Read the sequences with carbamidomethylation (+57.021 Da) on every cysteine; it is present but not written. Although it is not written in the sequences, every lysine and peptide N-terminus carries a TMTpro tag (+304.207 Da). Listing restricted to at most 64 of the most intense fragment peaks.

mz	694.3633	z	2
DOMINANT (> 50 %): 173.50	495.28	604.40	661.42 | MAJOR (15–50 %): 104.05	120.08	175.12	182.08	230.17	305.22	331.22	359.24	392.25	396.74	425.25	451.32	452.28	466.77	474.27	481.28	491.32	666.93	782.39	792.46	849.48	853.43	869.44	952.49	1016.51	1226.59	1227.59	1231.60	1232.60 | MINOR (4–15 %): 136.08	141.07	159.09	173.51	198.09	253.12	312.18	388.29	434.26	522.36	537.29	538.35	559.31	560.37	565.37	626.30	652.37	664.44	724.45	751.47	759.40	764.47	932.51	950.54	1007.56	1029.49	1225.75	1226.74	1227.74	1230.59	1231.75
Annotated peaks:
120.08 F immonium
175.12 y1
305.22 whole tag
359.24 y3
434.26 b1
474.27 y4
652.37 b3
1029.49 b6
Candidates: {"EFAFDDALR": "very likely, 90%"}
Molecular formula: C57[13C]7H95N13[15N]2O19; Error: +1.2 ppm; Share of listed intensity explained: 13%; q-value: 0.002; Taxon: Mus musculus; Observed mass: 1386.712 Da

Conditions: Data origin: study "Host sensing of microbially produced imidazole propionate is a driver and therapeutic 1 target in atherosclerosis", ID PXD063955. The sample under study is from Mus musculus. Digest: trypsin. Acquired on Orbitrap Fusion with HCD.